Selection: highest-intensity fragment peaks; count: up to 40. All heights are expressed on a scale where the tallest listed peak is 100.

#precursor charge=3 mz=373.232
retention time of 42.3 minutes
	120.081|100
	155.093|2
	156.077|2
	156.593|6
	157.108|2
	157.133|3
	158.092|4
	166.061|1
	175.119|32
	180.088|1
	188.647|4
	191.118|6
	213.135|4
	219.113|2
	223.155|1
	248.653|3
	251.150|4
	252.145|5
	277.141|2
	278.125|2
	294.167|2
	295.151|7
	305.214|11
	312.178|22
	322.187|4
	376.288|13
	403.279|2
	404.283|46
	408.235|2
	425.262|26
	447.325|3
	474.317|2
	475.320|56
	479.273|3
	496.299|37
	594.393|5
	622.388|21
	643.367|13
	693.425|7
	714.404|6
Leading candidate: [+304.2071]-VAFALHR
Estimated probability: 0.99
Mods: a TMTpro tag on the N-terminus
Theoretical neutral mass: 1116.6729 Da
Explained intensity: 94%
Bond coverage: 6 of 6
From protein: WASH complex subunit 5 (Washc5, Q8C2E7)
Taxon: Mus musculus
Precursor neutral mass: 1116.674 Da
Residues the ladder does not order: none
Labelled peaks: 120.081: imm F | 156.593: y(2)(2+) | 157.108: y(1)-H2O | 158.092: y(1)-NH3 | 175.119: y(1) | 191.118: internal AF-CO | 213.135: y(3)(2+) | 219.113: internal AF | 223.155: internal LH-CO | 248.653: y(4)(2+) | 251.150: internal LH | 294.167: y(2)-H2O | 295.151: y(2)-NH3 | 305.214: whole tag | 312.178: y(2) | 322.187: y(5)(2+) | 376.288: a(1) | 404.283: b(1) | 408.235: y(3)-NH3 | 425.262: y(3) | 447.325: a(2) | 475.320: b(2) | 479.273: y(4)-NH3 | 496.299: y(4) | 594.393: a(3) | 622.388: b(3) | 643.367: y(5) | 693.425: b(4) | 714.404: y(6)

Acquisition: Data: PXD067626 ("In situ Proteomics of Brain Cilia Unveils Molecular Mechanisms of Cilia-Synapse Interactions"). Source organism: Mus musculus. The sample: extract: streptavidin-enriched biotinylated proteins; fraction: fraction 11. Digested with trypsin. Method used for fragmentation: HCD.